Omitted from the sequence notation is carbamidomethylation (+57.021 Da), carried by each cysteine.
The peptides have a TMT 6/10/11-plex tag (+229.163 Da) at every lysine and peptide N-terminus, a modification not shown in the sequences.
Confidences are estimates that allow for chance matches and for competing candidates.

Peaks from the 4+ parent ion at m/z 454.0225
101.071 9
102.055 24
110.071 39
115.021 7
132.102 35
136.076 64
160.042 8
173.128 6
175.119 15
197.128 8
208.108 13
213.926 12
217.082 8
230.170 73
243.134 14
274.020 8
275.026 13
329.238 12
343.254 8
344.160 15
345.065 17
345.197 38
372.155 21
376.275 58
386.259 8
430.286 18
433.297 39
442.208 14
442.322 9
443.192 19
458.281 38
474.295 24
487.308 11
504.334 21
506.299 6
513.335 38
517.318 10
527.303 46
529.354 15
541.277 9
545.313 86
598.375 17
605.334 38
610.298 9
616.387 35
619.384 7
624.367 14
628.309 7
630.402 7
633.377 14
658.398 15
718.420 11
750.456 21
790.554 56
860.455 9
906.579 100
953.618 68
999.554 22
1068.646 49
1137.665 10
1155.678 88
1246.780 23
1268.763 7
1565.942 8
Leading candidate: DISLSDYKGK
Chance of being right: 99%
Molecular formula: C73[13C]12H140N15[15N]3O24 | Theoretical neutral mass: 1812.0601 Da | Backbone bonds with an ion: 9 of 9 | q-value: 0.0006 | Protein: Peroxiredoxin-1 (PRDX1, Q06830) | Residues: 28-37 | Organism: Homo sapiens | Measured neutral mass: 1812.061 Da
Annotated peaks:
| m/z | ion |
|---|---|
| 136.076 | imm(Y) |
| 230.170 | tag ion |
| 345.197 | b1 |
| 376.275 | y1 |
| 430.286 | a2 |
| 433.297 | y2 |
| 458.281 | b2 |
| 517.318 | a3 |
| 527.303 | b3-H2O |
| 545.313 | b3 |
| 630.402 | a4 |
| 658.398 | b4 |
| 790.554 | y3 |
| 860.455 | b6 |
| 953.618 | y4 |
| 1068.646 | y5 |
| 1137.665 | y6-H2O |
| 1155.678 | y6 |
| 1268.763 | y7 |

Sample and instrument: Sample organism: Homo sapiens. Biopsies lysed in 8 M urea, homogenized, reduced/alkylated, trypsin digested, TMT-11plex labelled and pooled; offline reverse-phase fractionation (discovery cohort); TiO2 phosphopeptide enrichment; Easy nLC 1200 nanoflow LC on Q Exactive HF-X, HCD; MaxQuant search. Recorded for this sample: material: esophageal biopsy; multiplexed: Barrett's esophagus, paired adjacent normal and non-Barrett's control biopsies. The peptides result from digestion with trypsin. Spectra from Q Exactive HF-X. The software merged each recognised isotope cluster into one peak at charge 1.